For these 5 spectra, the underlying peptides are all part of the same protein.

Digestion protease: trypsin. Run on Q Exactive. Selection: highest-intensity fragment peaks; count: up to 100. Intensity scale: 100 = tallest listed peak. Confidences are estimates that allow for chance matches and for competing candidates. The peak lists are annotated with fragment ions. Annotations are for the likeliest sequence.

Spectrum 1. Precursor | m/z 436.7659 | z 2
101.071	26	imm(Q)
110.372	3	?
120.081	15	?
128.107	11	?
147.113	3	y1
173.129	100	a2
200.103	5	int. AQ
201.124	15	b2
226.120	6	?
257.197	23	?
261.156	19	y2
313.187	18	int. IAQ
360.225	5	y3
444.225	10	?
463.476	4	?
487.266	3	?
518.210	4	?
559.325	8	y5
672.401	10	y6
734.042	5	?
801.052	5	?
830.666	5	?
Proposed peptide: TVIAQVNK - 99%

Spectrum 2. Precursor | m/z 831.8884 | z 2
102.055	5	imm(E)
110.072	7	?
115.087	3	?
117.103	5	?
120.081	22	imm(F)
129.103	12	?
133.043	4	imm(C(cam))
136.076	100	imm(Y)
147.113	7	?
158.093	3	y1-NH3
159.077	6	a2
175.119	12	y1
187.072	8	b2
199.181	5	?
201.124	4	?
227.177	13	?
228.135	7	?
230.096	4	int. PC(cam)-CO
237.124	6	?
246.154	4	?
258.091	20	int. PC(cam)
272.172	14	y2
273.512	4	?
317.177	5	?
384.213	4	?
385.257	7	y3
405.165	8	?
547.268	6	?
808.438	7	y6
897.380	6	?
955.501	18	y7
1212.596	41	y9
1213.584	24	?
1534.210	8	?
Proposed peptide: ADYTPC(cam)FFFEIPR - 99%

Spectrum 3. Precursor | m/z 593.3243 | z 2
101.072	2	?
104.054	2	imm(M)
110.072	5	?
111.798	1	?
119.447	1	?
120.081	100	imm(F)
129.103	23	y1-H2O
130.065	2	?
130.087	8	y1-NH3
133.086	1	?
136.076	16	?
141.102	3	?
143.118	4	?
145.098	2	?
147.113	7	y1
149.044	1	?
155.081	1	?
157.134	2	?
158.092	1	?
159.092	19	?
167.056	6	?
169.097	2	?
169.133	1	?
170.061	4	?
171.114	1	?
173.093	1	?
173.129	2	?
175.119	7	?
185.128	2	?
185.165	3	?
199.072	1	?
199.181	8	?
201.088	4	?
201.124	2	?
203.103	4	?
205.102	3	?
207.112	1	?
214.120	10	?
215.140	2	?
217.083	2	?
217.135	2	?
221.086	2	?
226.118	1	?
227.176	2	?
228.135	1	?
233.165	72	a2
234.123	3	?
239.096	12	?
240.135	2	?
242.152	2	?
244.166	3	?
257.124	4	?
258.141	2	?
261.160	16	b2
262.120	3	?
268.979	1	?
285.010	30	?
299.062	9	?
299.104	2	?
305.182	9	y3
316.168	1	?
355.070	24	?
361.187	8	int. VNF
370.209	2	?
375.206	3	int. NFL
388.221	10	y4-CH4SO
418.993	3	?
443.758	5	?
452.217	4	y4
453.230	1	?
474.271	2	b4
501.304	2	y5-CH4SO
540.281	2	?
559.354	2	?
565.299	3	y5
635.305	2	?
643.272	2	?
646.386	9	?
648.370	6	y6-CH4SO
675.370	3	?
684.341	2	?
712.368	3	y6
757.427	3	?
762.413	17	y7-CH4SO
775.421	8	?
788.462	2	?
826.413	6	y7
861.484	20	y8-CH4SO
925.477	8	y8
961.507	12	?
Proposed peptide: FIVNFLM(ox)GTK - 99%

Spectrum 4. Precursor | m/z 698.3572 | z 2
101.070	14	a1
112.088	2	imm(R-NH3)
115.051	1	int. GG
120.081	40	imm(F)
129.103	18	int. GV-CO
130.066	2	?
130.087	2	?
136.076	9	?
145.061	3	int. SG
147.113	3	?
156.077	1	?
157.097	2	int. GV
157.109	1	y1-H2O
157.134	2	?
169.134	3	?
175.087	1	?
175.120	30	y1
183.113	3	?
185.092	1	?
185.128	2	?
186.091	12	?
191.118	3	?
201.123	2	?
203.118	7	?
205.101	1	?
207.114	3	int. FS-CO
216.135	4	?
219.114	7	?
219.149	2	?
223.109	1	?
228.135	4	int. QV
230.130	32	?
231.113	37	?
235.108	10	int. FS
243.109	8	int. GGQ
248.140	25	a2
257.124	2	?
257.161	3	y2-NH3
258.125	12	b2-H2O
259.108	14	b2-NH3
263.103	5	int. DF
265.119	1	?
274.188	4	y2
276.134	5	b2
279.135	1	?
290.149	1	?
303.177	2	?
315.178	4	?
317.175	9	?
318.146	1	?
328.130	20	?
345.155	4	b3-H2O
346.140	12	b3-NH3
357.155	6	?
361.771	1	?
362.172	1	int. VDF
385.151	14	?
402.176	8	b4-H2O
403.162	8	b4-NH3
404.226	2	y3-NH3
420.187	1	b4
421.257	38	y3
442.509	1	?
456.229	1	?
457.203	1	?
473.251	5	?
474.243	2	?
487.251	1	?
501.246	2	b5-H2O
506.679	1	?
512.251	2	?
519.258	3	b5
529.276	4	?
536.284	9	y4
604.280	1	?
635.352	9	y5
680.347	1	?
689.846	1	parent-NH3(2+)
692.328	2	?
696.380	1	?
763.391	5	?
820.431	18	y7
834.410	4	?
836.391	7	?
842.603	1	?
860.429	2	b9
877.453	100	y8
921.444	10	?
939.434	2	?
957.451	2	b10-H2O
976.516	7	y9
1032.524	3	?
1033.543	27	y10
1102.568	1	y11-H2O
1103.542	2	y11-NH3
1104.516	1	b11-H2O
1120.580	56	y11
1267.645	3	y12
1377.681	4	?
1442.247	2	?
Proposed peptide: QFSGVGGQVDFVR - 99%

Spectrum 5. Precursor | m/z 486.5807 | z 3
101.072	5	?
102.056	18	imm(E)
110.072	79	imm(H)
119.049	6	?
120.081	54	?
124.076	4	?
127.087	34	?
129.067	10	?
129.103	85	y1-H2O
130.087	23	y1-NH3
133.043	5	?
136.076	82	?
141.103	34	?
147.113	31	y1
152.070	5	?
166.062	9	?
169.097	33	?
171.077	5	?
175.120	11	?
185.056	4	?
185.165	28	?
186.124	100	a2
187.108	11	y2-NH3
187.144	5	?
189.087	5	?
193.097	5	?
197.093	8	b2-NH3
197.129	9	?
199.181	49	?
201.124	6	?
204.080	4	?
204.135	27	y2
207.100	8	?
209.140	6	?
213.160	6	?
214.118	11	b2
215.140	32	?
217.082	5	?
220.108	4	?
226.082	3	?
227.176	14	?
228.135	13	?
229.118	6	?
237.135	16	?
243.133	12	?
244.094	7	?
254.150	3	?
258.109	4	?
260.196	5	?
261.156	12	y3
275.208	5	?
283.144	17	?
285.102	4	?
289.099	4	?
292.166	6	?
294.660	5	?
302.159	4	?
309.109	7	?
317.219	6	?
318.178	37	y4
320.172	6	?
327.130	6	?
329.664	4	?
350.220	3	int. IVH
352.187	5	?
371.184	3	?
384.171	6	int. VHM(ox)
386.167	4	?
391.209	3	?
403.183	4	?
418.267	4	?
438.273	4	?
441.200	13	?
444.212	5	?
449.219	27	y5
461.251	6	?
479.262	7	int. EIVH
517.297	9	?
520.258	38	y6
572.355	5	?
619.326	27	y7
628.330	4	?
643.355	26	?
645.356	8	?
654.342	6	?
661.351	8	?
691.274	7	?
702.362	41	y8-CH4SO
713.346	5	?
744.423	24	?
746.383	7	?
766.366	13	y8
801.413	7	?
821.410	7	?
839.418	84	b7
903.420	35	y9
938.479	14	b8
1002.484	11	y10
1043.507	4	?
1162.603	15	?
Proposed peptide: NVEIVHM(ox)VAMGGGK - 99%

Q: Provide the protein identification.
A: 4-hydroxybutyrate CoA-transferase (HMPREF9195_01873, A0AA87NTL5, Treponema medium).

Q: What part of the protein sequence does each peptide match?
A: NVEIVHMVAMGGGK (53-66), ADYTPCFFFEIPR (96-108), TVIAQVNK (150-157), FIVNFLMGTK (265-274), QFSGVGGQVDFVR (330-342).

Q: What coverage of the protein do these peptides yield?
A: Together they cover 58 out of 432 residues (13%).